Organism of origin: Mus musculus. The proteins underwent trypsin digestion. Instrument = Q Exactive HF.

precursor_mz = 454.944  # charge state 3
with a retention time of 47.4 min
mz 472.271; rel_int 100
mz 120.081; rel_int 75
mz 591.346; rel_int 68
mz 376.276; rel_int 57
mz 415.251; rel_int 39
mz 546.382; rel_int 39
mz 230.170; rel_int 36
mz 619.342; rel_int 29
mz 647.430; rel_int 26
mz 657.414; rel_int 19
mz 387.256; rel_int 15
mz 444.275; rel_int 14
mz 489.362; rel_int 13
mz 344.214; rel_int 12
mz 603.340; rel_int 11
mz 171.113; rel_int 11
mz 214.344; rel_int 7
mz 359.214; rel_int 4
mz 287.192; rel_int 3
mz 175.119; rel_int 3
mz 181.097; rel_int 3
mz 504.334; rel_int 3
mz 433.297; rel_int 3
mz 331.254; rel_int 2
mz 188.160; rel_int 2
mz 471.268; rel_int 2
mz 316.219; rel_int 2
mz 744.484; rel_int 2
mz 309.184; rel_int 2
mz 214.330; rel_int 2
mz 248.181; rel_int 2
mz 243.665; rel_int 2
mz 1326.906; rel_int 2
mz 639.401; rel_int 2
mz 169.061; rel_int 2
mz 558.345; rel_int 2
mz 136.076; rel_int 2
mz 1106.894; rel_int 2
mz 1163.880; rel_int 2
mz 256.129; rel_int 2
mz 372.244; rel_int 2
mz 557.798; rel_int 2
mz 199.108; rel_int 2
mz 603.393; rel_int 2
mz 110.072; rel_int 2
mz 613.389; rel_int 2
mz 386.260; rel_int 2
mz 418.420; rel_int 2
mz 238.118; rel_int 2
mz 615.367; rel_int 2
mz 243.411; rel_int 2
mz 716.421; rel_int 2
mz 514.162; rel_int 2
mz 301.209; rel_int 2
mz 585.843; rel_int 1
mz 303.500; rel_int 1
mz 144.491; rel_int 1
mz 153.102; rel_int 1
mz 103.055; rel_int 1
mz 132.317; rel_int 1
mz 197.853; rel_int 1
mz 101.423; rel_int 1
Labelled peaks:
120.08  Imm-F
171.11  internal-GL
181.10  internal-PT-H2O
199.11  internal-PT
230.17  whole tag
238.12  internal-PTG-H2O
256.13  internal-PTG
287.19  b1
316.22  a2
344.21  b2
376.28  y1
387.26  a3
415.25  b3
444.28  a4
472.27  b4
489.36  y2
546.38  y3
591.35  a5
619.34  b5
647.43  y4
744.48  y5
Sequences that fit:
1) [+229.1629]-GGAGFPTGLK[+229.1629] - secure, 99%
Mods: a TMT 6/10/11-plex tag on the N-terminus and a TMT 6/10/11-plex tag on K10; Chemical formula: C57[13C]8H105N13[15N]2O16; Calculated mass: 1361.8073 Da; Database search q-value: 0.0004; Protein match: NADH dehydrogenase [ubiquinone] flavoprotein 1, mitochondrial (Ndufv1, Q91YT0); Organism: Mus musculus; Observed mass: 1361.810 Da; Order not fixed by the main ion series: none